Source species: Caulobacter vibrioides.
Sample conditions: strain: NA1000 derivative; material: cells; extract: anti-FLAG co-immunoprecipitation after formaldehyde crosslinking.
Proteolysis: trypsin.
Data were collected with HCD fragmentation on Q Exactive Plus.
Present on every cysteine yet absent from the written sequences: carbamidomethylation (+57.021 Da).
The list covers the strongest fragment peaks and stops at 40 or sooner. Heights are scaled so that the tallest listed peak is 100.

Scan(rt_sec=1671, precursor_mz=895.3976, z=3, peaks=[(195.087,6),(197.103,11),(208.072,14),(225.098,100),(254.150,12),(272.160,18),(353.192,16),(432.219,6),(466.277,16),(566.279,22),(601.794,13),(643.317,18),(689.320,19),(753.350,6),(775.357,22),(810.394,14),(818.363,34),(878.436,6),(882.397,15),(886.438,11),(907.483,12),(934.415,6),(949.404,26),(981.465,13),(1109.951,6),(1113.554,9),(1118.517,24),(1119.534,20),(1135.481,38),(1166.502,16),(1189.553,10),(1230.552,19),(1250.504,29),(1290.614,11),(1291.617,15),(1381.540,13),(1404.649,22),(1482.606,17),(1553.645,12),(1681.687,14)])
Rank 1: SHKIGEVHDGAATMDWMEQEQER
Conf.: 99%
Lower-ranked matches: none
PTMs: none | Molecular formula: C111H170N34O40S2 | Backbone bonds with an ion: 13 of 22 | Order not shown by the fragments: S1-H2, G5-D9, G10-A11, Q19-E20, Q21-R23
Annotation: b2 = 225.098, y8 = 1135.481, y6 = 818.363, y9 = 1250.504, y7 = 949.404, b11^2 = 566.279, b15^2 = 775.357, y21^2 = 1230.552, y5 = 689.320, b13-H2O^2 = 643.317, y11 = 1482.606, y20^2 = 1166.502, b4 = 466.277, b3 = 353.192, y14 = 1681.687, b12^2 = 601.794, y10 = 1381.540, y12 = 1553.645, a2 = 197.103, b11-H2O = 1113.554, y19^2 = 1109.951, y3 = 432.219
Probable co-eluting peptide: GITINTAHVEYETANR [z=2] - b3 = 272.160, y6 = 753.350, y7 = 882.397, y8 = 981.465, y9 = 1118.517, y10 = 1189.553, y12 = 1404.649